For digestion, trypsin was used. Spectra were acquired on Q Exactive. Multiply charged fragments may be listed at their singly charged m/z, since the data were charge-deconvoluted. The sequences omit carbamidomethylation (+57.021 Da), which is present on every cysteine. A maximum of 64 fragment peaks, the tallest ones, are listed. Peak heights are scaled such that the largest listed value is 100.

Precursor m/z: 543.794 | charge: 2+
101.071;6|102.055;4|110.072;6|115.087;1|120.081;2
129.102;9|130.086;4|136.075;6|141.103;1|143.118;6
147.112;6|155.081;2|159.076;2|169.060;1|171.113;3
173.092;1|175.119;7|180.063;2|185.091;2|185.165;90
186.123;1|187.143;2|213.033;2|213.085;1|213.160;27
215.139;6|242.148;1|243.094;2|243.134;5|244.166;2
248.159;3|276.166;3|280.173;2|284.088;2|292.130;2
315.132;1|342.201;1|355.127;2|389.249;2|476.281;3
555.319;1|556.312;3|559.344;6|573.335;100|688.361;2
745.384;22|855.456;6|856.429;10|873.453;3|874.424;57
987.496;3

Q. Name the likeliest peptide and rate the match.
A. VIEGDPSITR (confidence 0.99)

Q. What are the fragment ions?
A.
| m/z | ion |
|---|---|
| 102.055 | imm(E) |
| 175.119 | y1 |
| 185.091 | internal PS |
| 185.165 | a2 |
| 187.143 | internal IT-CO |
| 213.085 | internal DP |
| 213.160 | b2 |
| 215.139 | internal IT |
| 243.134 | internal IE |
| 276.166 | y2 |
| 342.201 | b3 |
| 389.249 | y3 |
| 476.281 | y4 |
| 555.319 | y5-H2O |
| 556.312 | y5-NH3 |
| 573.335 | y5 |
| 688.361 | y6 |
| 745.384 | y7 |
| 874.424 | y8 |

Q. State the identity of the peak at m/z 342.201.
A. At m/z 342.201 the ion is b3, which denotes the first 3 residues (VIE), charge 1+.